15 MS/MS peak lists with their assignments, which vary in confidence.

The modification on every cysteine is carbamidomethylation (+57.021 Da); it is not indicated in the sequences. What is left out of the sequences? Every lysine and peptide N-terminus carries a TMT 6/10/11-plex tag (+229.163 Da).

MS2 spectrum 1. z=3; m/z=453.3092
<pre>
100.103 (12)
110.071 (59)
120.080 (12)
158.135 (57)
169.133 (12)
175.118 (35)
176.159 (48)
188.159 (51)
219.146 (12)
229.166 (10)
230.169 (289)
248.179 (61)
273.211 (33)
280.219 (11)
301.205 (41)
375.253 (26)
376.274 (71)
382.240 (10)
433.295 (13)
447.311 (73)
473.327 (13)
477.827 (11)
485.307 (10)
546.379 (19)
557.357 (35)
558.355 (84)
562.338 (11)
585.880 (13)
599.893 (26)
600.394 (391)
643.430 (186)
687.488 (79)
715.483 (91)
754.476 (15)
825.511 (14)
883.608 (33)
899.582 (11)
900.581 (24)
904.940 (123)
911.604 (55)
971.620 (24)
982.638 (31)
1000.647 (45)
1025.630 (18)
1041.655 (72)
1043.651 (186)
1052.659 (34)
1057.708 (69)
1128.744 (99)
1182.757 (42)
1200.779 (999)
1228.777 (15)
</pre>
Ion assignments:
mz,ion
376.274,y1 +K
447.311,y2 +A
546.379,y3 +V
643.430,y4 +P
1057.708,y6 +GK
301.205,b1 +A
715.483,b3 +GK
911.604,b5 +PV
982.638,b6 +A
273.211,a1
687.488,a3
883.608,a5
230.169,tag ion
Proposed sequence: AGKPVAK (fair)
Observed mass: 1356.906 Da

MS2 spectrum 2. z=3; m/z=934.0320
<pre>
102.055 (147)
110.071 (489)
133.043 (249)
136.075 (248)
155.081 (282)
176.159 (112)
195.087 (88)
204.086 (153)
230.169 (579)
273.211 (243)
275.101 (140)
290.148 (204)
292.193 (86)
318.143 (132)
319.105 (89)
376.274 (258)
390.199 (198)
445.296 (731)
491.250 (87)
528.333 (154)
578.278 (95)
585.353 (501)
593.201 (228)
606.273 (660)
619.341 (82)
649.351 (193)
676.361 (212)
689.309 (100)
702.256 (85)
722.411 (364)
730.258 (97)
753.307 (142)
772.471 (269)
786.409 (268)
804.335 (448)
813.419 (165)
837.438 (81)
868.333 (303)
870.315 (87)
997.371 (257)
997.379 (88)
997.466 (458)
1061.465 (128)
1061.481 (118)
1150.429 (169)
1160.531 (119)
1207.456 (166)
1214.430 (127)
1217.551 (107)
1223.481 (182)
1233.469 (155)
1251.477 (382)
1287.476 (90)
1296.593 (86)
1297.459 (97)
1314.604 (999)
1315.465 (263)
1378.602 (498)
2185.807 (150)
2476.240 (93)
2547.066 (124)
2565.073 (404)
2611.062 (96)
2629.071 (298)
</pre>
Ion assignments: no assignments
Proposed sequence: no reliable match
Observed mass: 2799.074 Da

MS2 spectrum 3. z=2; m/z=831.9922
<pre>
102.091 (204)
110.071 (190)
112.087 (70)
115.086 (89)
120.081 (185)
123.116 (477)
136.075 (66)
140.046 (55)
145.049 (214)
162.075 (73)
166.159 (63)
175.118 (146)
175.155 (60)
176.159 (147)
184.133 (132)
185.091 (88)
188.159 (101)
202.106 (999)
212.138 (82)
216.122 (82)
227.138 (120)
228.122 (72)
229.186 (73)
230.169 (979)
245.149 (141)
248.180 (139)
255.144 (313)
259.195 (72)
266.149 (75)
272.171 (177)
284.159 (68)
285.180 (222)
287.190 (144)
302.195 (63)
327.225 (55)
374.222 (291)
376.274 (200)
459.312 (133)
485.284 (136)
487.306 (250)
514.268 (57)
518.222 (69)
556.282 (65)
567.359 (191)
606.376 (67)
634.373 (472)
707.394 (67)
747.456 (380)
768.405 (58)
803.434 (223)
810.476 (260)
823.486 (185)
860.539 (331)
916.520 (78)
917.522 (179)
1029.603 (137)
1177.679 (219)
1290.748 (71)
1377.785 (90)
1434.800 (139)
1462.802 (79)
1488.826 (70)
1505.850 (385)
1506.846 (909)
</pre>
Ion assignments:
mz,ion
175.118,y1 +R
272.171,y2 +P
803.434,y7
916.520,y8 +L
1029.603,y9 +I
287.190,b1 +G
374.222,b2 +S
487.306,b3 +L
634.373,b4 +F
747.456,b5 +I
860.539,b6 +L
1290.748,b10
255.144,y2-NH3
259.195,a1
459.312,a3
606.376,a4
266.149,internal-PSV-H2O
284.159,internal-PSV
112.087,Imm-R-NH3
120.081,Imm-F
230.169,tag ion
Proposed sequence: GSLFILPSVFTPR (firm)
PTMs: only the fixed ones
Calculated mass: 1661.9708 Da
Protein's organism: Nematostella vectensis
Observed mass: 1661.970 Da

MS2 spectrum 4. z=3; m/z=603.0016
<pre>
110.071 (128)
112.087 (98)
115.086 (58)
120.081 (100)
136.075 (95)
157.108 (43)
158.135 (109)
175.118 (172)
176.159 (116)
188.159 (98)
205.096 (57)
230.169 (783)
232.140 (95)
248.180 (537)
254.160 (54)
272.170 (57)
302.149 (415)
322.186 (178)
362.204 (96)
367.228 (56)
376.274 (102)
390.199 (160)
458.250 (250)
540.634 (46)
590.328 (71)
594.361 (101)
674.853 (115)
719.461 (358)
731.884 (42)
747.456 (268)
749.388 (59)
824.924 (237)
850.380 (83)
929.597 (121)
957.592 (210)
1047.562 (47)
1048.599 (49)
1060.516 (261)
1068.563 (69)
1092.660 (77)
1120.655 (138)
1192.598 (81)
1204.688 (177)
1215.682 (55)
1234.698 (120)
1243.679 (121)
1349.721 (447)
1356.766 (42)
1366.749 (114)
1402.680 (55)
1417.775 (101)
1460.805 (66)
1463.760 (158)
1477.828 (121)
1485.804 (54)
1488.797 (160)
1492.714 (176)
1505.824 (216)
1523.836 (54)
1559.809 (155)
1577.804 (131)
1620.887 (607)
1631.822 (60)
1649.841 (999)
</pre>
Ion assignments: no assignments
Proposed sequence: not identified
Observed mass: 1805.983 Da

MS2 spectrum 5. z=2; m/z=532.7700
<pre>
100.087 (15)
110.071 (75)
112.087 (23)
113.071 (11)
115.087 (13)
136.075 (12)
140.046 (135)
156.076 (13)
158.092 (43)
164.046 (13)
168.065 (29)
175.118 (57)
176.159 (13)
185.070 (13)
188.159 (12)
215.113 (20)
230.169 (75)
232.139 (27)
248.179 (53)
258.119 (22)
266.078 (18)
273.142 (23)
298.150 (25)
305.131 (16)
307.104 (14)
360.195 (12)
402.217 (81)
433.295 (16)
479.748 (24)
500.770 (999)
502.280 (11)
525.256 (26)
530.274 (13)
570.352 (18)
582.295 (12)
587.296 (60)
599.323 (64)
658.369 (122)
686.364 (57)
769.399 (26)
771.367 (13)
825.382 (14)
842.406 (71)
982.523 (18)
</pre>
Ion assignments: no assignments
Proposed sequence: not identified
Observed mass: 1063.525 Da

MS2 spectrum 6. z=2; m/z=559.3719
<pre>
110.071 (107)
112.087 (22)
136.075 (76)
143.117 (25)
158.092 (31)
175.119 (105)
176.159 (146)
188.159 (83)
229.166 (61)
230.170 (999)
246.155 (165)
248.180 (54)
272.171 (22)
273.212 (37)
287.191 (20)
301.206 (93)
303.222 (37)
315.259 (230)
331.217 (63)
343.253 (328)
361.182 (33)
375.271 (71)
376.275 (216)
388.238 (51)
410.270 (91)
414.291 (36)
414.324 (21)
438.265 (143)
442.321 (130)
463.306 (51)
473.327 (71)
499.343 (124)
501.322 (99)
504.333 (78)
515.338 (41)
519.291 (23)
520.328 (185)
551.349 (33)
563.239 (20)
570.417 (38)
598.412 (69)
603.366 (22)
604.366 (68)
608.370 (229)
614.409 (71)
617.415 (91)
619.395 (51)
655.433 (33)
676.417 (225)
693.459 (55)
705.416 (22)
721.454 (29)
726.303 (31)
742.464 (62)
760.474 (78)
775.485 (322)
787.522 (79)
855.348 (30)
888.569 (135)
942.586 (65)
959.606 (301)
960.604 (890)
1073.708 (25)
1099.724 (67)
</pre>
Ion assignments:
mz,ion
376.275,y1 +K
463.306,y2 +S
520.328,y3 +G
619.395,y4 +V
676.417,y5 +G
775.485,y6 +V
343.253,b1 +I
442.321,b2 +V
499.343,b3 +G
598.412,b4 +V
655.433,b5 +G
742.464,b6 +S
315.259,a1
414.324,a2
570.417,a4
230.170,tag ion
Proposed sequence: IVGVGSK (good)
PTMs: only the fixed ones
Calculated mass: 1116.7272 Da
Protein's organism: Nematostella vectensis
Observed mass: 1116.729 Da

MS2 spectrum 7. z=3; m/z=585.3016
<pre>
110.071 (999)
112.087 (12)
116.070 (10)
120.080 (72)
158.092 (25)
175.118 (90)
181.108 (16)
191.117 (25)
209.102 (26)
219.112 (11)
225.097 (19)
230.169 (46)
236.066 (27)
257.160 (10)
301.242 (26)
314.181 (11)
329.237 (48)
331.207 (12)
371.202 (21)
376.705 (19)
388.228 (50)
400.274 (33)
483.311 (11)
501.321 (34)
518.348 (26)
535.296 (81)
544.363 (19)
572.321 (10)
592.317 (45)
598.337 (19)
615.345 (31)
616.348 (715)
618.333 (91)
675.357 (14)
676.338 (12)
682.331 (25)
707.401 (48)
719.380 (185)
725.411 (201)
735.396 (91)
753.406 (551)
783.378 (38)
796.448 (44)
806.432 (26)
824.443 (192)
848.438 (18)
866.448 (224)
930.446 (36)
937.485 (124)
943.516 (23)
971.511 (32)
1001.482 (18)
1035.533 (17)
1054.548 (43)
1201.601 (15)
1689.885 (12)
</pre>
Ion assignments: no assignments
Proposed sequence: unknown
Observed mass: 1752.883 Da

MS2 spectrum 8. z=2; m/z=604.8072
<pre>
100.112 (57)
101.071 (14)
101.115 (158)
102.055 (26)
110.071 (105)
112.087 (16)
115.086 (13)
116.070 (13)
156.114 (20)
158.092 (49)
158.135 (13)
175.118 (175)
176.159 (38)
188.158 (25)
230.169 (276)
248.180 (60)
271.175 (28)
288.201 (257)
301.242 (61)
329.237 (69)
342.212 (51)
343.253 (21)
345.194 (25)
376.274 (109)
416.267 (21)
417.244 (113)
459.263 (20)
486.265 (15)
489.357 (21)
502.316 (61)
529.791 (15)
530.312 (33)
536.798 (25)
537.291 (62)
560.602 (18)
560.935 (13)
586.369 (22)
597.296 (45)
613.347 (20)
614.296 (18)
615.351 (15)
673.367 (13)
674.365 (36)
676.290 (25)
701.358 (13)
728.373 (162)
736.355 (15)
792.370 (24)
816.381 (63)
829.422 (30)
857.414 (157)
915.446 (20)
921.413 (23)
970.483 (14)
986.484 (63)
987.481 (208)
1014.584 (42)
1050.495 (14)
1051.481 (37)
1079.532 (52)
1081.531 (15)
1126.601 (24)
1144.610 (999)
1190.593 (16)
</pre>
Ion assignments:
mz,ion
175.118,y1 +R
288.201,y2 +I
417.244,y3 +E
329.237,b1 +V
416.267,b2 +S
530.312,b3 +N
792.370,b5 +M(ox)D
921.413,b6 +E
158.092,y1-NH3
271.175,y2-NH3
816.381,y7-CH4SO
613.347,b4-CH4SO
728.373,b5-CH4SO
857.414,b6-CH4SO
301.242,a1
502.316,a3
102.055,Imm-E
112.087,Imm-R-NH3
230.169,tag ion
Proposed sequence: VSNM(ox)DEIR (fair)
Observed mass: 1207.600 Da

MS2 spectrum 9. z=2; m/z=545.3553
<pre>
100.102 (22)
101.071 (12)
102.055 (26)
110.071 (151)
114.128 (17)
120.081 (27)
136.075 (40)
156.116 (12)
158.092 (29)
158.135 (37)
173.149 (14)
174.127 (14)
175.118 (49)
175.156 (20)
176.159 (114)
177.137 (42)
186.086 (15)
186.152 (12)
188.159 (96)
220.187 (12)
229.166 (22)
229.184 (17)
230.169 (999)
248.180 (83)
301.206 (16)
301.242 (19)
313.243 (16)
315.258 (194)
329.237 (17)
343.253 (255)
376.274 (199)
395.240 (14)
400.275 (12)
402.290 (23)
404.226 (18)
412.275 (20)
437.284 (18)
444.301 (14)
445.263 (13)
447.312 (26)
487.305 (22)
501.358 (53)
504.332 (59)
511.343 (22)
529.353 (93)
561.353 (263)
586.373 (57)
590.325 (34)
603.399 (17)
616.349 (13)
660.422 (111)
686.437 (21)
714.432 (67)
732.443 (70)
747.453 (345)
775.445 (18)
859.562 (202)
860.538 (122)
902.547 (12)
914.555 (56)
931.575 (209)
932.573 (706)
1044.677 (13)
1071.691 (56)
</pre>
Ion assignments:
mz,ion
376.274,y1 +K
504.332,y3 +AG
561.353,y4 +G
660.422,y5 +V
747.453,y6 +S
343.253,b1 +L
529.353,b3 +SV
586.373,b4 +G
714.432,b6 +AG
487.305,y3-NH3
412.275,b2-H2O
511.343,b3-H2O
315.258,a1
402.290,a2
501.358,a3
686.437,a6
186.086,internal-GAG
230.169,tag ion
Proposed sequence: LSVGAGK (speculative); LSVAGGK (speculative)
Observed mass: 1088.696 Da

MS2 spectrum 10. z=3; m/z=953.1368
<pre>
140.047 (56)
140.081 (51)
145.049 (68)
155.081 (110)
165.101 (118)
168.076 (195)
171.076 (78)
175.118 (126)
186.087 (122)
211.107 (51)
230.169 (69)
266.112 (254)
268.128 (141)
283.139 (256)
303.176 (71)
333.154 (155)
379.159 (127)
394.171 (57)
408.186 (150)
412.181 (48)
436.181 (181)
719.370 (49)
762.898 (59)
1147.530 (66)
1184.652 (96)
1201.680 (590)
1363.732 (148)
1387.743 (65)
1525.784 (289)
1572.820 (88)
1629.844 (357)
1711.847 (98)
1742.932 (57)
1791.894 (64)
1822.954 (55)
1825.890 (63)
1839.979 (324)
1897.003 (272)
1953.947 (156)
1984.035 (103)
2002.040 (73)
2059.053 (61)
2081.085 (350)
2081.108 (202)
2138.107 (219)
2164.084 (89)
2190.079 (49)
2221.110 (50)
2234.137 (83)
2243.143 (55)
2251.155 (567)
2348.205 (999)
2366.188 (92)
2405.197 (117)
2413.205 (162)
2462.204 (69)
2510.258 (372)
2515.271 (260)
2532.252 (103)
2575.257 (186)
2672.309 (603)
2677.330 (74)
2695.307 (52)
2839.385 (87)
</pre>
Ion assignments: no assignments
Proposed sequence: no confident match
Observed mass: 2856.389 Da

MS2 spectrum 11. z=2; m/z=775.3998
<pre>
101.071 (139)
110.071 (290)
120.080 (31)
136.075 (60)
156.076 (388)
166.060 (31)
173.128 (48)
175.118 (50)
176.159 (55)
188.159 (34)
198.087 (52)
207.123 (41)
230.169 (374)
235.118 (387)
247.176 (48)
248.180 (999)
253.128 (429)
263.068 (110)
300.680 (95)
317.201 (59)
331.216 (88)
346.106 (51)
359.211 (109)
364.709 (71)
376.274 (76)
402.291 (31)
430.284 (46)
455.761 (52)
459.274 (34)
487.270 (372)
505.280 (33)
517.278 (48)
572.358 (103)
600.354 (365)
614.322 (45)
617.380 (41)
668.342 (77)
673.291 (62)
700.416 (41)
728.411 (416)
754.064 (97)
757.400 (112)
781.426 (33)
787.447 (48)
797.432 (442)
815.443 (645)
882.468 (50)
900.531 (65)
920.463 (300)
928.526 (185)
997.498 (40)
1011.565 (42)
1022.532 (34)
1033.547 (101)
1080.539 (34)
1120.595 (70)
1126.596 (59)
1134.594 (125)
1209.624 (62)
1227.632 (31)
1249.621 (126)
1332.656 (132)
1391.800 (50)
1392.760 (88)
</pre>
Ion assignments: no assignments
Proposed sequence: unassigned
Observed mass: 1548.785 Da

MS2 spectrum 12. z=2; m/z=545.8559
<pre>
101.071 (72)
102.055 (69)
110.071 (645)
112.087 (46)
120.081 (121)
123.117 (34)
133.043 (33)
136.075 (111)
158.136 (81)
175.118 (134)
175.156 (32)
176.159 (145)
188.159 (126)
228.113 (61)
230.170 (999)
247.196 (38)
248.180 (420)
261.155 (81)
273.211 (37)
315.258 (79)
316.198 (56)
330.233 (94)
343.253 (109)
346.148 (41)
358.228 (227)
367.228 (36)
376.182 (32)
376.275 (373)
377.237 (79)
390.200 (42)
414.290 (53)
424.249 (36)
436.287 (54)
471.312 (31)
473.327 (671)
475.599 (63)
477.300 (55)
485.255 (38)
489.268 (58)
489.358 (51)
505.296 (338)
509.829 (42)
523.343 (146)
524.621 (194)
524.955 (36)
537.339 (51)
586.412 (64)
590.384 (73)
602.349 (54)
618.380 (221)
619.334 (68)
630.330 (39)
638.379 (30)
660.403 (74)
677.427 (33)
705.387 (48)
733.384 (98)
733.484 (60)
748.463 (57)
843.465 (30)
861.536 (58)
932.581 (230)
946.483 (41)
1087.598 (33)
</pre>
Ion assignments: no assignments
Proposed sequence: unidentified
Observed mass: 1089.697 Da

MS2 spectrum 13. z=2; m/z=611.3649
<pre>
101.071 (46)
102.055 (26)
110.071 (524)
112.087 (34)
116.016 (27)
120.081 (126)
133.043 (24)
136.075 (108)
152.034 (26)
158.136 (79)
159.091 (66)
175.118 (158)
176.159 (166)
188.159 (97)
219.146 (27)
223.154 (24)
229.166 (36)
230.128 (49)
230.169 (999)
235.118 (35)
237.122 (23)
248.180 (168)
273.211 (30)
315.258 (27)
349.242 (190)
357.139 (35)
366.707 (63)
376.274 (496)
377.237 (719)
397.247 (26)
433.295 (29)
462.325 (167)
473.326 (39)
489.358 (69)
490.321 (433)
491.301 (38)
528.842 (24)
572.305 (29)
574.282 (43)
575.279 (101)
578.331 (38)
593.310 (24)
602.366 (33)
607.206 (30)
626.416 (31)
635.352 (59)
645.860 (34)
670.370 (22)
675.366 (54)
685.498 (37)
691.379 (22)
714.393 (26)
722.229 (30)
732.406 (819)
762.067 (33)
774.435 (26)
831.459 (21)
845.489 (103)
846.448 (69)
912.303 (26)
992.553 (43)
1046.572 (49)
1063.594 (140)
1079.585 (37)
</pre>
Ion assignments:
mz,ion
376.274,y1 +K
491.301,y2 +D
578.331,y3 +S
635.352,y4 +G
732.406,y5 +P
366.707,y5++
845.489,y6 +I
377.237,b1 +F
490.321,b2 +I
846.448,b6
714.393,y5-H2O
349.242,a1
462.325,a2
357.139,internal-PGSD
120.081,Imm-F
230.169,tag ion
Proposed sequence: FIPGSDK (good)
PTMs: only the fixed ones
Calculated mass: 1220.7171 Da
Protein's organism: Nematostella vectensis
Observed mass: 1220.715 Da

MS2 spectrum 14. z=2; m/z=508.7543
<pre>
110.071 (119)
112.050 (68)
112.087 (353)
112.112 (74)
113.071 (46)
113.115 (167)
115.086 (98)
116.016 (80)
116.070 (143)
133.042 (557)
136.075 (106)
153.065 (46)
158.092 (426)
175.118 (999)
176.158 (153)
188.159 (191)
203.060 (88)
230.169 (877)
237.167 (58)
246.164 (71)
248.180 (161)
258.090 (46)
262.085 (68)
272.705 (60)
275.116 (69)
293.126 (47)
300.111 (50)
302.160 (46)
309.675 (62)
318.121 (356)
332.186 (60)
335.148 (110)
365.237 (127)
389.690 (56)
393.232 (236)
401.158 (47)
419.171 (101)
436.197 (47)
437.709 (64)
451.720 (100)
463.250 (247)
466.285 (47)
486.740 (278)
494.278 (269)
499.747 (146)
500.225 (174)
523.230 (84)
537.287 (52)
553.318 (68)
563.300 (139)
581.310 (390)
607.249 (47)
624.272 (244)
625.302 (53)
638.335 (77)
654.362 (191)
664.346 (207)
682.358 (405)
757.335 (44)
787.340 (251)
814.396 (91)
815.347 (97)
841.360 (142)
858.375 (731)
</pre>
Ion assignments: no assignments
Proposed sequence: unidentified
Observed mass: 1015.494 Da

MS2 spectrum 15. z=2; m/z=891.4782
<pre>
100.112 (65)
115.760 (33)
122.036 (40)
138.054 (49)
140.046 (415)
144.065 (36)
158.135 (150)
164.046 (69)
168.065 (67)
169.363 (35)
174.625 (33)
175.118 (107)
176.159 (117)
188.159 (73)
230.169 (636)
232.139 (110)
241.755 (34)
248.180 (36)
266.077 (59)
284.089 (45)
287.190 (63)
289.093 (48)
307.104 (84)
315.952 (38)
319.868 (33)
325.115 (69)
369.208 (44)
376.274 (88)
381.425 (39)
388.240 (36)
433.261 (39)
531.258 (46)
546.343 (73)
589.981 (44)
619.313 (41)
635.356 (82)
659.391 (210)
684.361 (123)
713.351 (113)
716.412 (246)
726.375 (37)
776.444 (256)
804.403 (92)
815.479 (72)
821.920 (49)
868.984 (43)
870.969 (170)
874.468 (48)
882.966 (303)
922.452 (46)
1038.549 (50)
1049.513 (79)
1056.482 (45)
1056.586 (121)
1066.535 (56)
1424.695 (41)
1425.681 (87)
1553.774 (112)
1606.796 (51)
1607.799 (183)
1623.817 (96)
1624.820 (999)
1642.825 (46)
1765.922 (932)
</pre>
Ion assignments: no assignments
Proposed sequence: no reliable match
Observed mass: 1780.942 Da

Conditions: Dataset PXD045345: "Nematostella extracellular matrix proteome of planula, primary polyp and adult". Species sampled: Nematostella vectensis. The protease used was trypsin. Instrument for these spectra: Q Exactive.